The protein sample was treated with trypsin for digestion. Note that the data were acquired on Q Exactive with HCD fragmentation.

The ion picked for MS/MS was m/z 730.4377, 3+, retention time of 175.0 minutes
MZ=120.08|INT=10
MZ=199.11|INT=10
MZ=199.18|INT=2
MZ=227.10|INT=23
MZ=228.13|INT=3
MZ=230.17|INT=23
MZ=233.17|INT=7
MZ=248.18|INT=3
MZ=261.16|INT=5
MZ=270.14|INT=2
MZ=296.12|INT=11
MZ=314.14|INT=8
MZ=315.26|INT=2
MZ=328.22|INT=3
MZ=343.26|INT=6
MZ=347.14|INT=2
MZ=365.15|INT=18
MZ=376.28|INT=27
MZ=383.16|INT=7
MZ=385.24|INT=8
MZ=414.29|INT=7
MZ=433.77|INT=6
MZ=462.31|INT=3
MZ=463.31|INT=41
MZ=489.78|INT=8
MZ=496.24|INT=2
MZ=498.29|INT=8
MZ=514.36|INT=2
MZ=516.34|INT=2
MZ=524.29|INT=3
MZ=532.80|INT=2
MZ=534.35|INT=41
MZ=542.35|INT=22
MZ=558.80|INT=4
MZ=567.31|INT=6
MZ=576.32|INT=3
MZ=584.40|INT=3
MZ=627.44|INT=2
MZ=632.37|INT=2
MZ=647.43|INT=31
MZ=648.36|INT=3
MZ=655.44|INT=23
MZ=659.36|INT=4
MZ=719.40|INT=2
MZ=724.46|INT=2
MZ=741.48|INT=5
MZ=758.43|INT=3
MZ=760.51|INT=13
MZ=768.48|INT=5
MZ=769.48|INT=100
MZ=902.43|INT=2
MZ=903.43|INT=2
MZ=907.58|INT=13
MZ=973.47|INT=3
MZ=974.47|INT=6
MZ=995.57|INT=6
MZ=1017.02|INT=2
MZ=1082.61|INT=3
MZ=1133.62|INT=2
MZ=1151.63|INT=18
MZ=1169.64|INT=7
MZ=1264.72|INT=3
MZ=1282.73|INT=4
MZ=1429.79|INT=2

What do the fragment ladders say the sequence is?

For precursor m/z 730.4377 and charge 3+: neutral mass 2188.291 Da.

With water plus a proton (19.018) as the starting point, the y ladder from the C-terminus reads:
y1 376.28: +357.26 = K(+229.16)
y2 463.31: +87.03 = S
y3 534.35: +71.04 = A
y4 647.43: +113.08 = L/I
y5 760.51: +113.08 = L/I
y6 907.58: +147.07 = F
Going from the last y ion to the whole peptide (MH+): 1281.72 = a gap of unknown composition

We read the b series from the N-terminus, starting from a proton (1.007):
b1 343.26: +342.25 = L/I with the terminal +229.16
b2 414.29: +71.03 = A
b3 542.35: +128.06 = Q
b4 655.44: +113.09 = L/I
b5 769.48: +114.04 = N
b7 995.57: +226.09 = a gap that fits E + P (order open)
b8 1082.61: +87.04 = S
b9 1169.64: +87.03 = S
b10 1282.73: +113.09 = L/I
b11 1429.79: +147.06 = F

These steps get as far as (tmt)-LAQLN<226.09>SSLFLLASK(tmt), leaving the gaps open. L = Leu or Ile.

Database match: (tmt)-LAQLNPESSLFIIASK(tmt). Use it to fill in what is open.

226.09 Da is PE, whose residues add up to 226.095.
The whole peptide comes to 2188.287 Da, against 2188.291 measured.

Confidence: 0.99
Fragment annotation:
y1: 376.28
y2: 463.31
y3: 534.35
y4: 647.43
y5: 760.51
y6: 907.58
b1: 343.26
b2: 414.29
b3: 542.35
b4: 655.44
b5: 769.48
b7: 995.57
b8: 1082.61
b9: 1169.64
b10: 1282.73
b11: 1429.79
y3-H2O: 516.34
b9-H2O: 1151.63
b10-H2O: 1264.72
a1: 315.26
a3: 514.36
a4: 627.44
a5: 741.48
int. PE-CO: 199.11
int. PE: 227.10
int. LN: 228.13
int. LF-CO: 233.17
int. LF: 261.16
int. PES-H2O: 296.12
int. PES: 314.14
int. IIAS: 385.24
F immonium: 120.08
whole tag: 230.17